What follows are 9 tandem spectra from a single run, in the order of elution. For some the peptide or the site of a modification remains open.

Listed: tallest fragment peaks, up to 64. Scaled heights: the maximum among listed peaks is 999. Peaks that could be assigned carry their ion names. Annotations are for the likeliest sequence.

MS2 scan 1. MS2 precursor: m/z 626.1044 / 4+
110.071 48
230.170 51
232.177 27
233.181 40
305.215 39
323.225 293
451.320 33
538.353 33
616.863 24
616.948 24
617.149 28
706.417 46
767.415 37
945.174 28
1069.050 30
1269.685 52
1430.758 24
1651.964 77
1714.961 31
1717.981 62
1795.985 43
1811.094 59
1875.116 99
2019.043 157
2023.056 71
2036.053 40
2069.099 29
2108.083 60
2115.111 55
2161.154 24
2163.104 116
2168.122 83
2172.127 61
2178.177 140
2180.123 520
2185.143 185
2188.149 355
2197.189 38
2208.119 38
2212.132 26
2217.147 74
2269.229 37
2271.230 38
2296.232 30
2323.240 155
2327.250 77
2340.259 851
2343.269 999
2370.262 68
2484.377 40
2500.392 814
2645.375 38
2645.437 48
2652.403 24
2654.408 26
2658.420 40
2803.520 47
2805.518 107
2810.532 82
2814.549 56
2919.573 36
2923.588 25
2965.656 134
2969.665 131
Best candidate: unknown

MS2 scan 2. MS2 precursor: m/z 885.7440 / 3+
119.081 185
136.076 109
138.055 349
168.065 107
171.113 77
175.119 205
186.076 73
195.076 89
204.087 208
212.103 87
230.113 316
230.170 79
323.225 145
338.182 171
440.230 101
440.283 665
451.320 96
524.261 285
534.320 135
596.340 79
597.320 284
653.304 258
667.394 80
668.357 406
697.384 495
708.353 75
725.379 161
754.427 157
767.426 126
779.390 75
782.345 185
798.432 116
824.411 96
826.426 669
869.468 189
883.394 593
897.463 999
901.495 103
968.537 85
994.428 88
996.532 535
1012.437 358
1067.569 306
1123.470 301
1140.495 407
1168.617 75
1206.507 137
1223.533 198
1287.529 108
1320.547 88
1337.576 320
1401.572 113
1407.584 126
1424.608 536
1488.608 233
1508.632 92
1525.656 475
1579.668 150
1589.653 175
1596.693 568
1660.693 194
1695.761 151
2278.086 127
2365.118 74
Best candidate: unassigned

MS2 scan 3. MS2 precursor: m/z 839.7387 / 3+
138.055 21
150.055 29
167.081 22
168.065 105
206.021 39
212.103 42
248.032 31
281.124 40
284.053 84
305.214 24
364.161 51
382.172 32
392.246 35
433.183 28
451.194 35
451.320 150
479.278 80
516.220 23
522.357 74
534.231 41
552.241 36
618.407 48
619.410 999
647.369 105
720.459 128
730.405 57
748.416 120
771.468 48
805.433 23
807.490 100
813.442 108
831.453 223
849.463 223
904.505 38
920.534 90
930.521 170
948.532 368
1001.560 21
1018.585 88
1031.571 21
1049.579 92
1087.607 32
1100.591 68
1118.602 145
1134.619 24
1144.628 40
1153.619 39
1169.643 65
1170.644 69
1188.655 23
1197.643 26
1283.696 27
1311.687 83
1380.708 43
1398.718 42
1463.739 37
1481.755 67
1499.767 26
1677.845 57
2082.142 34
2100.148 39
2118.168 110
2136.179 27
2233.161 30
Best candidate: no confident match

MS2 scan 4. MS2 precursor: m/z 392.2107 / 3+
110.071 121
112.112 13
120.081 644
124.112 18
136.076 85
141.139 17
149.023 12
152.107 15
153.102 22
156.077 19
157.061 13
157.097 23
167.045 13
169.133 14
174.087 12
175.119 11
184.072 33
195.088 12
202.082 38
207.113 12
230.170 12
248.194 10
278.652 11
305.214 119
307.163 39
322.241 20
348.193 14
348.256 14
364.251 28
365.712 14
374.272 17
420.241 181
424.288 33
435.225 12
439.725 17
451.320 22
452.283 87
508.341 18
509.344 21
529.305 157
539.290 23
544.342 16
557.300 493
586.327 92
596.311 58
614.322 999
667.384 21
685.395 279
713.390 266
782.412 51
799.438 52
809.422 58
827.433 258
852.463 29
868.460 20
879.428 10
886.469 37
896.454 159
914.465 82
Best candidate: unassigned

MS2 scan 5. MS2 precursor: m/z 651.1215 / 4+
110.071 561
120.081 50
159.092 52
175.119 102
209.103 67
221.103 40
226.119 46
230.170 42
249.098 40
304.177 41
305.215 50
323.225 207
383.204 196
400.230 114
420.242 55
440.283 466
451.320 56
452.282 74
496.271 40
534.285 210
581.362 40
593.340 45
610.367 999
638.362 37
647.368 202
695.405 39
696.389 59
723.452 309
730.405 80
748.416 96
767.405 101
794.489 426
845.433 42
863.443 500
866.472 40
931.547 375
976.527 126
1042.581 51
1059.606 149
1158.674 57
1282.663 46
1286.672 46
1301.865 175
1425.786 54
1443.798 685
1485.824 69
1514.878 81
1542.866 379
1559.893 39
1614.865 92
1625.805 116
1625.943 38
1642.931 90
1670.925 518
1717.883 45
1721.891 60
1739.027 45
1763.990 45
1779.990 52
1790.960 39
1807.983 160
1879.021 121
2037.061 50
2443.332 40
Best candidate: no peptide assigned

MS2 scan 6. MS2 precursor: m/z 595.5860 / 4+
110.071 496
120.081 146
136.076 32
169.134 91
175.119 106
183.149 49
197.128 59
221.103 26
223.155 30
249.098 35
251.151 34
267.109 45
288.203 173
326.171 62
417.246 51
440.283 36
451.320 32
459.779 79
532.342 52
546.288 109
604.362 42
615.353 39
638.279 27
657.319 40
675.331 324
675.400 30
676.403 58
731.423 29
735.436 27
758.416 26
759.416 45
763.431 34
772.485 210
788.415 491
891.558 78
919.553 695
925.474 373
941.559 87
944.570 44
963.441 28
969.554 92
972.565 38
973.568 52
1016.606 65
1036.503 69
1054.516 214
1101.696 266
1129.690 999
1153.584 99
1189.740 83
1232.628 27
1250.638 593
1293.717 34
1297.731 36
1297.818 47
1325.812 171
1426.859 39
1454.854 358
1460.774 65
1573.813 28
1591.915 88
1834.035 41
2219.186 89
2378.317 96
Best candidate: none found

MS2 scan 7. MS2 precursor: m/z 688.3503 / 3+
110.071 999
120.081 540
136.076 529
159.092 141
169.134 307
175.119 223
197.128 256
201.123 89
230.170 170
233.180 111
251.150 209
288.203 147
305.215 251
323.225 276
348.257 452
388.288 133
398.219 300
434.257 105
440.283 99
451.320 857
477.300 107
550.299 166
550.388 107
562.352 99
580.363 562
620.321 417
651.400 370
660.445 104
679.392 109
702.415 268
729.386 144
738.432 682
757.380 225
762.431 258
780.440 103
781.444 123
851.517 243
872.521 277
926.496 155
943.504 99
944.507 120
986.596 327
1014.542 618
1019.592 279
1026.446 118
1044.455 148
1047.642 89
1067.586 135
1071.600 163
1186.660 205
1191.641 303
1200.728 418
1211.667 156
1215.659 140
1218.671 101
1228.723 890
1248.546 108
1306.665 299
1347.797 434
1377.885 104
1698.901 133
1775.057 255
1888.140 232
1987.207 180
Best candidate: no peptide assigned

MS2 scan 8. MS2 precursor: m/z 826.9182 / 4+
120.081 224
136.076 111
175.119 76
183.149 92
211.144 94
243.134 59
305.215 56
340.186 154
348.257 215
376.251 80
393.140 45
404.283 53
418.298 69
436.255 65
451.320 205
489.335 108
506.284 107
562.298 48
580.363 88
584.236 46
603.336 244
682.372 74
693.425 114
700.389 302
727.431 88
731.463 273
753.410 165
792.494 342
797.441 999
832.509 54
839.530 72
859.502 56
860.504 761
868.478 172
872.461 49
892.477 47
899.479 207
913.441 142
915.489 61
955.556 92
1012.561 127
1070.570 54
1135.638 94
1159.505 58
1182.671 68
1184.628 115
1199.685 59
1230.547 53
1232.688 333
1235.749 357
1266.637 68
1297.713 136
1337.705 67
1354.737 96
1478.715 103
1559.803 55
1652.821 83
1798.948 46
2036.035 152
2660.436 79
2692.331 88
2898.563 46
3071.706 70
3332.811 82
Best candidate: unassigned
Seems to contain ions of: (+304.21)-ALFGVYDNIGILGDFEK(+304.21), charge 3, m/z 827.13; its peaks: 451.32 y1, 489.34 b2, 580.36 y2, 693.43 b4, 727.43 y3, 792.49 b5, 899.48 y5, 955.56 b6, 1012.56 y6, 1182.67 y8, 1184.63 b8, 1297.71 b9, 1354.74 b10

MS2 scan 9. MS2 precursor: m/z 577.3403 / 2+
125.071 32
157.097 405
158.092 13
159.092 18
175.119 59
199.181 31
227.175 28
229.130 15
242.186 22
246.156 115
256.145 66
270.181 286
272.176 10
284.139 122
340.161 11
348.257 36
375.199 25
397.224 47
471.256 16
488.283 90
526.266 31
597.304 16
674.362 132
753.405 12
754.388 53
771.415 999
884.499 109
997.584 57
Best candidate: none found

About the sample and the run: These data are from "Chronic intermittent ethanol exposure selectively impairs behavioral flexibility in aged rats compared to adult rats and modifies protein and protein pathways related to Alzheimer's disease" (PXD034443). The sample originates from Rattus norvegicus. Recorded for this sample: material: hippocampus; time: aged (70 weeks old at start); tmt mix: ethanol gavage and water gavage rats; fraction: 12. Enzyme: trypsin. Data were collected on Q Exactive HF.